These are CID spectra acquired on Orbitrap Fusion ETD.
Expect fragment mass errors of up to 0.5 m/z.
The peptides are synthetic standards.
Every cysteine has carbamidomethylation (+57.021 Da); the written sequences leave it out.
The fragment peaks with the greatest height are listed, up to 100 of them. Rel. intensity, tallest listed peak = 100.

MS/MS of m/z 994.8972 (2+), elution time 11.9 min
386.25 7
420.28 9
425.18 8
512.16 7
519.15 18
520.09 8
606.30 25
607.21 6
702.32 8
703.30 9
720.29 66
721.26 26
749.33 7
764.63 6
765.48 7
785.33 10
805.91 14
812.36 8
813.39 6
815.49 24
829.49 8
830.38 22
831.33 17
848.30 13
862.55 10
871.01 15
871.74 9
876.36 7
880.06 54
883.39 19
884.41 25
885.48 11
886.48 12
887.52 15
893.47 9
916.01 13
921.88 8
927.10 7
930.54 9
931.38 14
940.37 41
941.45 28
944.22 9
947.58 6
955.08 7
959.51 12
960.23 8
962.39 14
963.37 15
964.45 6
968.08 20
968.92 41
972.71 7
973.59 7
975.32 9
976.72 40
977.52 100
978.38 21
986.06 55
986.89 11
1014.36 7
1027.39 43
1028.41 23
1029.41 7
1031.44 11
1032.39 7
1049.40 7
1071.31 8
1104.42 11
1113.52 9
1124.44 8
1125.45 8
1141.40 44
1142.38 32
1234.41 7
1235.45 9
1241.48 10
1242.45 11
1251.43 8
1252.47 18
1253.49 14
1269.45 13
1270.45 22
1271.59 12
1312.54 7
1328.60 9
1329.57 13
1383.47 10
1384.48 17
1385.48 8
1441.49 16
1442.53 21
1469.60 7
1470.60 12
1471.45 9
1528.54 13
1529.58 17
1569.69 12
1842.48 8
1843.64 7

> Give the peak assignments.
519.15 y4+, 606.30 y5+ +S, 720.29 y6+ +N, 883.39 y7+ +Y, 940.37 y8+ +G, 1027.39 y9+ +S, 1141.40 y10+ +N, 1270.45 y11+ +E, 1384.48 y12+ +N, 1441.49 y13+ +G, 1528.54 y14+ +S, 829.49 y15++ +E, 880.06 y16++ +T, 848.30 b8+, 962.39 b9+ +N, 1049.40 b10+ +S, 1269.45 b12+ +GY, 1383.47 b13+ +N, 1470.60 b14+ +S, 386.25 y3-H2O+, 703.30 y6-NH3+, 1124.44 y10-NH3+, 830.38 b8-H2O+, 1031.44 b10-H2O+, 1251.43 b12-H2O+, 1241.48 a12+, 1442.53 a14+, 702.32 y6-H2O+ or b7-NH3+, 1252.47 y11-H2O+ or b12-NH3+, 986.06 precursor-H2O++, 607.21 y5+ M+1, 941.45 y8+ M+1, 1028.41 y9+ M+1, 1142.38 y10+ M+1, 1271.59 y11+ M+1, 1385.48 y12+ M+1, 1471.45 b14+ M+1

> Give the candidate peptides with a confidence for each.
TETESGNENSGYNSDEQK
Assignment confidence: probable, 90%

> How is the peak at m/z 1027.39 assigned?
m/z 1027.39 is y9+: the last 9 residues (SGYNSDEQK), charge 1+.

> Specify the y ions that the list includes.
y4, y5, y6, y7, y8, y9, y10, y11, y12, y13, y14, y15 and y16.

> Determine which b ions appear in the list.
b8, b9, b10, b12, b13 and b14.